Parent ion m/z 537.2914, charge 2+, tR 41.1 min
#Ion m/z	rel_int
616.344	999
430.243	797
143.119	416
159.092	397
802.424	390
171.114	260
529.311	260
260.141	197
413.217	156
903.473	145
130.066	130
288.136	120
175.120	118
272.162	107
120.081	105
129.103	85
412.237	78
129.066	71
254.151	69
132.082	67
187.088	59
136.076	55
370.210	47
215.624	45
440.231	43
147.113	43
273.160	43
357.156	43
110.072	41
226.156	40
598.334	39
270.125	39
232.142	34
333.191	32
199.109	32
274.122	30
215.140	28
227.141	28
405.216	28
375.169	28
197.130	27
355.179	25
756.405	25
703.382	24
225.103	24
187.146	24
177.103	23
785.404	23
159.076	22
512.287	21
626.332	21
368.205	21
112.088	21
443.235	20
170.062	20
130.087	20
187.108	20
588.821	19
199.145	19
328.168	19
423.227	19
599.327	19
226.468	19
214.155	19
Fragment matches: 112.088 (immonium R-NH3); 143.119 (a2); 159.076 (internal TG); 159.092 (immonium W); 171.114 (b2); 175.120 (y1); 187.108 (internal SV); 187.146 (internal LT-CO); 197.130 (internal VP); 199.109 (internal PT); 215.140 (internal LT); 232.142 (y2); 254.151 (b3-H2O); 260.141 (internal TW-CO); 270.125 (internal TW-H2O); 272.162 (b3); 274.122 (internal WS); 288.136 (internal TW); 333.191 (y3); 357.156 (internal TWS-H2O); 375.169 (internal TWS); 412.237 (y4-H2O); 413.217 (y4-NH3); 430.243 (y4); 440.231 (b4-H2O); 443.235 (y8-H2O++); 512.287 (y5-NH3); 529.311 (y5); 598.334 (y6-H2O); 616.344 (y6); 626.332 (b6-H2O); 785.404 (y7-NH3); 802.424 (y7); 903.473 (y8)
Potential peptides: {"GLTWSVPTGR": "confident"}
Modified residues: none
Chemical formula: C48H76N14O14
Calculated mass: 1072.5665 Da
Share of listed intensity explained: 81%
Bonds covered: 8 of 9
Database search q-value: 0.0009

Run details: The proteins underwent trypsin digestion. Fragmentation was done with HCD.